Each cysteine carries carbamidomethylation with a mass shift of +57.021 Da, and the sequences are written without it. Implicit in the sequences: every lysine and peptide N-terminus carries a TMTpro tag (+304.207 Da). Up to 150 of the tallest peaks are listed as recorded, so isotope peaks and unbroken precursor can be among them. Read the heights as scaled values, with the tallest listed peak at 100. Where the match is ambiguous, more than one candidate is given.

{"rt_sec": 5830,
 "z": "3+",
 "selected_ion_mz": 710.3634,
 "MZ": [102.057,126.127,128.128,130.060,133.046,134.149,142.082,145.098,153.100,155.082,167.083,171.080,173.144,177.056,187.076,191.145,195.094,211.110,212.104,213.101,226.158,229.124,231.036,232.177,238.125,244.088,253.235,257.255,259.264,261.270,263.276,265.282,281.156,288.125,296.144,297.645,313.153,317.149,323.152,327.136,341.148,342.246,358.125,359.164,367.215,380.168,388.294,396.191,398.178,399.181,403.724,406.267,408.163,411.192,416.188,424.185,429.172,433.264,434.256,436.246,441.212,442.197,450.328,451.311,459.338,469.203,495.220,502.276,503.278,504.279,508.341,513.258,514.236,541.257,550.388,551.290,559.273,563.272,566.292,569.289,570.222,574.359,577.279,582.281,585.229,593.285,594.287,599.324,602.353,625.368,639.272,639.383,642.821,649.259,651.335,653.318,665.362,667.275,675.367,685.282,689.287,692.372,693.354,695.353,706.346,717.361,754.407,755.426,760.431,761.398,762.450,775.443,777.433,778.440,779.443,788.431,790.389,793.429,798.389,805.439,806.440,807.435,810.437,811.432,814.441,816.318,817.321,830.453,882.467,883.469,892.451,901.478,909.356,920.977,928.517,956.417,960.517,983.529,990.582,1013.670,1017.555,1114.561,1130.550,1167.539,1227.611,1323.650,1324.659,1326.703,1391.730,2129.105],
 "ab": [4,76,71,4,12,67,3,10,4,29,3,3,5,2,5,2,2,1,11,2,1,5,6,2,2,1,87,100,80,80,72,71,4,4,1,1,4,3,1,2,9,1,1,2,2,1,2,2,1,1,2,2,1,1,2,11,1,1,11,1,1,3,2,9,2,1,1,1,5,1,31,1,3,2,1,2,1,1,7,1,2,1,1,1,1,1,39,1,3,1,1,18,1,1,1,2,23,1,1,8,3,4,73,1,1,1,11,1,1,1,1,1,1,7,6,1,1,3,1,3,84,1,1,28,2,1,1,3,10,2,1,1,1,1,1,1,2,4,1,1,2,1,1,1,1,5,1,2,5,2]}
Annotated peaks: 806.440 -> b(4), 126.127 -> reporter, 693.354 -> b(3), 128.128 -> reporter, 134.149 -> reporter, 594.287 -> b(2), 508.341 -> y(2), 811.432 -> y(5), 665.362 -> a(3), 639.383 -> y(3), 212.104 -> internal-PGG, 754.407 -> y(4), 434.256 -> b(1), 882.467 -> y(6), 341.148 -> internal-PGGE, 778.440 -> a(4), 566.292 -> a(2), 779.443 -> a(4) M+1, 1323.650 -> y(11), 793.429 -> y(5)-H2O, 960.517 -> b(6), 883.469 -> y(6) M+1, 653.318 -> y(11)-H2O^2+, 406.267 -> a(1), 788.431 -> b(4)-H2O, 1324.659 -> y(11) M+1
Rank 1: ECVLPGGETAGDMGK
Probability: 99%
Molecular formula: C77[13C]14H151N19[15N]4O30S2; Theoretical neutral mass: 2128.0790 Da; Precursor mass error: -5.0 ppm; Backbone bonds with an ion: 10 of 14; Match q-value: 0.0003

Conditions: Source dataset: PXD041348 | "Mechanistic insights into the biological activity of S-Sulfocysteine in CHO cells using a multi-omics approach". The sample originates from Cricetulus griseus. Experimental condition: run type: fraction series; strain: CHO-K1 GS; material: cells; extract: tryptic peptides, high pH reversed-phase fraction; fraction: fraction 2. The sample was digested using trypsin. For these measurements the instrument was timsTOF Pro.